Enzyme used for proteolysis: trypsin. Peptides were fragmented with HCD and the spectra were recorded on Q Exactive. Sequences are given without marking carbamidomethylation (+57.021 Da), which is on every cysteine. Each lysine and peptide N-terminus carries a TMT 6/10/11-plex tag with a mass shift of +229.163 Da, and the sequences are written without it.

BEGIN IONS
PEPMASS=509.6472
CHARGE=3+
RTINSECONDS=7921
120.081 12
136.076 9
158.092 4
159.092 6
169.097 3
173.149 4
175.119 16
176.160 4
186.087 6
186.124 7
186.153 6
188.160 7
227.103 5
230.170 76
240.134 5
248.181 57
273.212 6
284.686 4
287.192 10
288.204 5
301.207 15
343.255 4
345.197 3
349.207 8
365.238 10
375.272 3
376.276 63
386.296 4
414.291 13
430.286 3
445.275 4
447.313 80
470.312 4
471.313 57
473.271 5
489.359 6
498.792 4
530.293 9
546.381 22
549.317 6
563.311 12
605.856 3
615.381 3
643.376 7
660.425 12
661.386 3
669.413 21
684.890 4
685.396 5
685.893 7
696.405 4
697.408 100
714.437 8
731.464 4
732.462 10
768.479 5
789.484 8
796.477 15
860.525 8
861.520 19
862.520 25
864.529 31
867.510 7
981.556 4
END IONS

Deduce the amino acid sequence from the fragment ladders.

The precursor sits at m/z 509.6472 with charge 3+, so the neutral mass is 1525.920 Da.

Starting from water plus a proton (19.018), the y series reads from the C-terminus:
y1 376.276: +357.258 = K(+229.16)
y2 447.313: +71.037 = A
y3 546.381: +99.068 = V
y4 660.425: +114.044 = N
y5 731.464: +71.039 = A
The whole peptide (MH+) lies 795.46 above the last y ion, matching an open gap

The b ladder begins at 1.007 (a proton) and is read from the N-terminus:
b1 301.207: +300.200 = A with the terminal +229.16
b2 414.291: +113.084 = L/I
b3 471.313: +57.022 = G
b5 697.408: +226.095 = a gap that fits E + P (order open)
b6 796.477: +99.069 = V
b7 867.510: +71.033 = A
b8 981.556: +114.046 = N
From the last b ion to the whole peptide (MH+ - H2O): 527.36 = an open gap

Reading, N- to C-terminus: ALG<gap 226.095>VANVAK (unresolved stretches are given as masses). Mass does not tell L from I, so L stands for either.

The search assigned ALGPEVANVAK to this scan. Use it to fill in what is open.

226.095: PE, 226.095 by calculation
The whole peptide comes to 1525.923 Da, against 1525.920 measured.

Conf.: 0.99
Peak annotations: 376.276: y1 | 447.313: y2 | 546.381: y3 | 660.425: y4 | 731.464: y5 | 301.207: b1 | 414.291: b2 | 471.313: b3 | 697.408: b5 | 796.477: b6 | 867.510: b7 | 981.556: b8 | 430.286: y2-17 | 714.437: y5-17 | 273.212: a1 | 386.296: a2 | 669.413: a5 | 768.479: a6 | 158.092: int(AN-28) | 186.087: int(AN) | 227.103: int(PE) | 230.170: tag ion